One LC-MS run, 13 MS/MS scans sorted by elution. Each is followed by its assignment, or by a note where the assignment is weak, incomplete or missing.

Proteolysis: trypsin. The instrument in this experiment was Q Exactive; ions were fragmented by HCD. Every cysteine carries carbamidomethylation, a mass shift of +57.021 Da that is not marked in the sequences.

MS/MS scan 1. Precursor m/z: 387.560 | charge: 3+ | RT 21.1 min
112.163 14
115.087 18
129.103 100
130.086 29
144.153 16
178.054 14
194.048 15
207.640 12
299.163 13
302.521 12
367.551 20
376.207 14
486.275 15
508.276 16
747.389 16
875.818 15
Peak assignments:
- 747.389: y7
- 207.640: b4^2+
- 508.276: y10-17^2+
Putative peptide: KIATATISEAR
Probability: 0.50

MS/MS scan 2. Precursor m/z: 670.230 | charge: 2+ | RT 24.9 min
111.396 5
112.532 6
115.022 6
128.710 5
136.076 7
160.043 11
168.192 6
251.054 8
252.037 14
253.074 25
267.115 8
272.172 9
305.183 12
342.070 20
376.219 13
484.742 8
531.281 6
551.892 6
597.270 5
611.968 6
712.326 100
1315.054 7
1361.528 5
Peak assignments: none made
Putative peptide: unassigned

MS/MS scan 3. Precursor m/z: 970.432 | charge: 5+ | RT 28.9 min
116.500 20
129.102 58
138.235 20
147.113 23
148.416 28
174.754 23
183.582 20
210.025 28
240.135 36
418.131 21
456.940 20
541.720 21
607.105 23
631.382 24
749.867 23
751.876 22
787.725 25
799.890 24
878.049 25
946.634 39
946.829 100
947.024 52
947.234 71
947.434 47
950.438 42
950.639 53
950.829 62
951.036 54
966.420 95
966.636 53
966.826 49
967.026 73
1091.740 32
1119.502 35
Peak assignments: none made
Putative peptide: none found

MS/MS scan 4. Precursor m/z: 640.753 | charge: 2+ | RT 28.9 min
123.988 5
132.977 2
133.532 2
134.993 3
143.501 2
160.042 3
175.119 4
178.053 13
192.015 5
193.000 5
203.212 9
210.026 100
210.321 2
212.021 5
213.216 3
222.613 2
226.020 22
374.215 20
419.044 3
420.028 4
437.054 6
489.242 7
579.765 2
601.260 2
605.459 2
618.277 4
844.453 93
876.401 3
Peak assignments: none made
Putative peptide: not identified

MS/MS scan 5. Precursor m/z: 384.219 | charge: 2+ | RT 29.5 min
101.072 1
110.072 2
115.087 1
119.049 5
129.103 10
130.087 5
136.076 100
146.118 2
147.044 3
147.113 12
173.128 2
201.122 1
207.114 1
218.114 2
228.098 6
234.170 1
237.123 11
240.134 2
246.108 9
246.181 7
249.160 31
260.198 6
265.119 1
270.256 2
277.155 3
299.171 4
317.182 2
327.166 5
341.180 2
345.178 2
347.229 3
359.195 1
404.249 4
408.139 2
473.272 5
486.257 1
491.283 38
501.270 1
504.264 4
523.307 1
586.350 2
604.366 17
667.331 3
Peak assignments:
- 147.113: y1
- 246.181: y2
- 347.229: y3
- 404.249: y4
- 491.283: y5
- 604.366: y6
- 277.155: b2
- 129.103: y1-18
- 130.087: y1-17
- 473.272: y5-18
- 249.160: a2
- 173.128: internal-LS-28
- 201.122: internal-LS
- 228.098: internal-SGT-18
- 246.108: internal-SGT
- 345.178: internal-SGTV
- 359.195: internal-LSGT
- 136.076: imm. Y
Putative peptide: YLSGTVK
Probability: 0.95
Molecular formula: C35H58N8O11
Share of listed intensity explained: 79%

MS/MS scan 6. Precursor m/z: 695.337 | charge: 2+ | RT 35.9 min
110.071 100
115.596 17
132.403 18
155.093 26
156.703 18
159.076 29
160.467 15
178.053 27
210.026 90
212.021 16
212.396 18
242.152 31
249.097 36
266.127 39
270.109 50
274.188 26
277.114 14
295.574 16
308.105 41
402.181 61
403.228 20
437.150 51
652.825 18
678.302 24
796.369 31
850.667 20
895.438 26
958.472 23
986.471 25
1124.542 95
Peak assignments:
- 274.188: y2
- 403.228: y3
- 796.369: y6
- 895.438: y7
- 1124.542: y9
- 266.127: b2
- 249.097: b2-17
- 110.071: imm. H
Putative peptide: HQTQVFMDEVR
Probability: 0.70

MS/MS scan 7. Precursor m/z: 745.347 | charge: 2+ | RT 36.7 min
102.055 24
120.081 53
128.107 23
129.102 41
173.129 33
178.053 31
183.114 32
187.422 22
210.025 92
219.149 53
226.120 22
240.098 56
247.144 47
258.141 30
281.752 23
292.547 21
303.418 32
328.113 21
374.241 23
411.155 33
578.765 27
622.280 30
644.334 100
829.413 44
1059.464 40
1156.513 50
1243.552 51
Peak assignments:
- 644.334: y6
- 829.413: y8
- 1059.464: y10
- 1156.513: y11
- 578.765: y11^2+
- 1243.552: y12
- 622.280: y12^2+
- 247.144: b2
- 219.149: a2
- 328.113: internal-PDD
- 102.055: imm. E
- 120.081: imm. F
Putative peptide: FVSPDDANPEATAR
Probability: 0.90
Molecular formula: C63H96N18O24
Share of listed intensity explained: 51%

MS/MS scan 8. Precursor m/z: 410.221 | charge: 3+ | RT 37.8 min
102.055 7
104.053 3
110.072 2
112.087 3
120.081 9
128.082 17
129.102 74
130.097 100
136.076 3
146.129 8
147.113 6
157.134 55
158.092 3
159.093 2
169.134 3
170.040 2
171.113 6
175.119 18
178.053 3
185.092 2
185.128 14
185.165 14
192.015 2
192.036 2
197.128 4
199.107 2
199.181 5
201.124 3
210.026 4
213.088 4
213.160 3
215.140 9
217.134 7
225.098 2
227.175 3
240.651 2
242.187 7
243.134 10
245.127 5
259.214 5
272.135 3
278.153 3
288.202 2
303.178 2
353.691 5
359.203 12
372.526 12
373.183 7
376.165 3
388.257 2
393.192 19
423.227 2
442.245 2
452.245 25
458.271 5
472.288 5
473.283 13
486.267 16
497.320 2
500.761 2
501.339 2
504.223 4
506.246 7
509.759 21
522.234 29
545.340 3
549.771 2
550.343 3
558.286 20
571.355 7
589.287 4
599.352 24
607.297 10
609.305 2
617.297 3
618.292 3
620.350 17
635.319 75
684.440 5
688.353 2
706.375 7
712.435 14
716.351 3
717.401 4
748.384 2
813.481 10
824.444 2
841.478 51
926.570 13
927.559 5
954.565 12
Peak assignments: none made
Putative peptide: unknown

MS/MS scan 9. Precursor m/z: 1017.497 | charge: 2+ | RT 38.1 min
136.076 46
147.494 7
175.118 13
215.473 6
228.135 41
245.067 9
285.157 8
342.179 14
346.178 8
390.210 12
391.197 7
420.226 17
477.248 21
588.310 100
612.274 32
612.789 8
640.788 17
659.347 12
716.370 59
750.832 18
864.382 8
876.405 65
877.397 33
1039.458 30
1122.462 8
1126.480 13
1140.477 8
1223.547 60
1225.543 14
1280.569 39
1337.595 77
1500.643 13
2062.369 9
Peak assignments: none made
Putative peptide: no reliable match

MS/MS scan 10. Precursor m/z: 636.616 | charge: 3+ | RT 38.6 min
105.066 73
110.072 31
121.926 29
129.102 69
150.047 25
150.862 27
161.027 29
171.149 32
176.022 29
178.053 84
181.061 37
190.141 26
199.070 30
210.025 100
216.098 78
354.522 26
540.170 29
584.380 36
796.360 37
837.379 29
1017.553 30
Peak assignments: none made
Putative peptide: none found

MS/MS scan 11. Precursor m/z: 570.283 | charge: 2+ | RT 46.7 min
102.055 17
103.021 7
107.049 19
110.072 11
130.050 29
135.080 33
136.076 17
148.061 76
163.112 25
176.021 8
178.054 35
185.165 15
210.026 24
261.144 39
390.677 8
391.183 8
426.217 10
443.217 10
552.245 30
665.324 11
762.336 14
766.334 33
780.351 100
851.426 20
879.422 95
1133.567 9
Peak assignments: none made
Putative peptide: unknown

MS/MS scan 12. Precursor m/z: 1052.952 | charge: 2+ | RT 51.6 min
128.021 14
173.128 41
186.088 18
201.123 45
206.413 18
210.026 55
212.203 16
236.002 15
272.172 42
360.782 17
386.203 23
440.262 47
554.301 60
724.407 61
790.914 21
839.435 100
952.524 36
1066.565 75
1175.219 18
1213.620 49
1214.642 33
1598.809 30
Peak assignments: none made
Putative peptide: unknown

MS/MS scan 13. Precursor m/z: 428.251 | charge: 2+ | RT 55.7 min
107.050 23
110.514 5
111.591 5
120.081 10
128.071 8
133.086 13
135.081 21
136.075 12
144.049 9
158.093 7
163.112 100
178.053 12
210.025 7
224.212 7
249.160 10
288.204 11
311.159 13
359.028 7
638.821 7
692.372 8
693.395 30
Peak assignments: none made
Putative peptide: no confident match